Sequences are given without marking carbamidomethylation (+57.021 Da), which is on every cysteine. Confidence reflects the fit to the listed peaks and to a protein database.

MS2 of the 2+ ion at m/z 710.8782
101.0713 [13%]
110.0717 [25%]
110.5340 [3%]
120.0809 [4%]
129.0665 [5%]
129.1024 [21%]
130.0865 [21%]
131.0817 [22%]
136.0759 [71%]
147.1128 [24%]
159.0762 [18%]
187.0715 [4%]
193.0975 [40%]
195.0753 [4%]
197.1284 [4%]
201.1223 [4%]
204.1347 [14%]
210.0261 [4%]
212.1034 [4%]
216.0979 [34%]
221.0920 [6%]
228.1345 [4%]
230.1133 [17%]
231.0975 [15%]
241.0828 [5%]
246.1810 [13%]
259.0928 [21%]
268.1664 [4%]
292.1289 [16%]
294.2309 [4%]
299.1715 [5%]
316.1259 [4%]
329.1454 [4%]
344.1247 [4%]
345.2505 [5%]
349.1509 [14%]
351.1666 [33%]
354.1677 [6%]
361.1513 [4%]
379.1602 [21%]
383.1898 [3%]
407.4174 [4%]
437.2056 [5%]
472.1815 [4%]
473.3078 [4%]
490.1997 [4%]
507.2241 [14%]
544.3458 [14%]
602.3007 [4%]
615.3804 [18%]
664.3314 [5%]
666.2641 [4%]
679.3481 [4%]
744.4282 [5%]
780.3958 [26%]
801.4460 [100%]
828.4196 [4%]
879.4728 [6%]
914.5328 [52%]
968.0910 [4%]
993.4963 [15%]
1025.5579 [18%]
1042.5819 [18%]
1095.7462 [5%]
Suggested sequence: SAGYQIGEAAQVVK
Posterior probability: 99%
Chemical formula: C62H101N17O21; Calculated monoisotopic mass: 1419.7358 Da; Bond coverage: 12 of 13; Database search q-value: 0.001; Residues the ladder does not order: S1-A2
Fragment assignments:
101.0713 [13%] = imm(Q)
110.0717 [25%] = n/a
110.5340 [3%] = n/a
120.0809 [4%] = n/a
129.0665 [5%] = int AG
129.1024 [21%] = y1-H2O
130.0865 [21%] = y1-NH3
131.0817 [22%] = a2
136.0759 [71%] = imm(Y)
147.1128 [24%] = y1
159.0762 [18%] = b2
187.0715 [4%] = int GE
193.0975 [40%] = int GY-CO
195.0753 [4%] = n/a
197.1284 [4%] = n/a
201.1223 [4%] = n/a
204.1347 [14%] = n/a
210.0261 [4%] = n/a
212.1034 [4%] = n/a
216.0979 [34%] = b3
221.0920 [6%] = int GY
228.1345 [4%] = int QV
230.1133 [17%] = n/a
231.0975 [15%] = n/a
241.0828 [5%] = n/a
246.1810 [13%] = y2
259.0928 [21%] = n/a
268.1664 [4%] = n/a
292.1289 [16%] = int YQ
294.2309 [4%] = n/a
299.1715 [5%] = int QIG
316.1259 [4%] = n/a
329.1454 [4%] = int GEAA
344.1247 [4%] = n/a
345.2505 [5%] = y3
349.1509 [14%] = int GYQ
351.1666 [33%] = a4
354.1677 [6%] = n/a
361.1513 [4%] = b4-H2O
379.1602 [21%] = b4
383.1898 [3%] = n/a
407.4174 [4%] = n/a
437.2056 [5%] = n/a
472.1815 [4%] = n/a
473.3078 [4%] = y4
490.1997 [4%] = b5-NH3
507.2241 [14%] = b5
544.3458 [14%] = y5
602.3007 [4%] = b6-H2O
615.3804 [18%] = y6
664.3314 [5%] = n/a
666.2641 [4%] = n/a
679.3481 [4%] = n/a
744.4282 [5%] = y7
780.3958 [26%] = n/a
801.4460 [100%] = y8
828.4196 [4%] = n/a
879.4728 [6%] = n/a
914.5328 [52%] = y9
968.0910 [4%] = n/a
993.4963 [15%] = n/a
1025.5579 [18%] = y10-NH3
1042.5819 [18%] = y10
1095.7462 [5%] = n/a

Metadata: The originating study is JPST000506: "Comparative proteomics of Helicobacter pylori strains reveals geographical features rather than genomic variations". Conditions of this sample: organism: Helicobacter pylori. enzyme=trypsin.